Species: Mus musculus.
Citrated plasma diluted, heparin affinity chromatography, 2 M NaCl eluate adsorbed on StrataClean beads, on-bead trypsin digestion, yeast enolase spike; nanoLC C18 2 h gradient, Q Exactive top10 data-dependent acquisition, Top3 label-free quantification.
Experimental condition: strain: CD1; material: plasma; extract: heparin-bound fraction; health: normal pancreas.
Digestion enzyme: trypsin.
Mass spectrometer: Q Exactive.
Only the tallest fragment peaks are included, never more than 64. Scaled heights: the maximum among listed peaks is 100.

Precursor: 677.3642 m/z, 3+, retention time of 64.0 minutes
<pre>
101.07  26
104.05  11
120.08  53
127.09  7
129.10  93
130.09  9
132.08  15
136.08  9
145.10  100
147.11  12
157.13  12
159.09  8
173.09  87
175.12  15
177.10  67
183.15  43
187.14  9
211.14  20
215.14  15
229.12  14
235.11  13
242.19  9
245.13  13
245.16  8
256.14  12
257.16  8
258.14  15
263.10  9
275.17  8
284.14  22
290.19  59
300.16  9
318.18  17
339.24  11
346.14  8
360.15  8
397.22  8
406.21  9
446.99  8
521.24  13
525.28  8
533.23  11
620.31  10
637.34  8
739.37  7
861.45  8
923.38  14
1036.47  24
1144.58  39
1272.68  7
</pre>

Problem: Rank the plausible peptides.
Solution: TALDFPIKPWIQVDMQK - 0.99

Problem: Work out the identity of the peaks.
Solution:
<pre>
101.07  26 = imm Q
104.05  11 = imm M
120.08  53 = imm F
127.09  7 = unknown
129.10  93 = y1-H2O
130.09  9 = y1-NH3
132.08  15 = unknown
136.08  9 = unknown
145.10  100 = a2
147.11  12 = y1
157.13  12 = unknown
159.09  8 = imm W
173.09  87 = b2
175.12  15 = unknown
177.10  67 = unknown
183.15  43 = unknown
187.14  9 = unknown
211.14  20 = unknown
215.14  15 = unknown
229.12  14 = unknown
235.11  13 = unknown
242.19  9 = unknown
245.13  13 = unknown
245.16  8 = unknown
256.14  12 = unknown
257.16  8 = y2-H2O
258.14  15 = y2-NH3
263.10  9 = unknown
275.17  8 = y2
284.14  22 = unknown
290.19  59 = unknown
300.16  9 = int ALD
318.18  17 = unknown
339.24  11 = int PIK
346.14  8 = int VDM
360.15  8 = int DFP
397.22  8 = int PWI
406.21  9 = y3
446.99  8 = unknown
521.24  13 = y4
525.28  8 = int PWIQ
533.23  11 = unknown
620.31  10 = y5
637.34  8 = unknown
739.37  7 = int PWIQVD
861.45  8 = y7
923.38  14 = unknown
1036.47  24 = unknown
1144.58  39 = y9
1272.68  7 = y10
</pre>

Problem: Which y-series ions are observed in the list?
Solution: y1, y2, y3, y4, y5, y7, y9 and y10.

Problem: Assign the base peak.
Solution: The ion a2 accounts for m/z 145.10: the first 2 residues (TA), charge 1+, minus CO.

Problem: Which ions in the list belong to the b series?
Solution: b2.

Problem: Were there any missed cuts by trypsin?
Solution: The peptide contains none.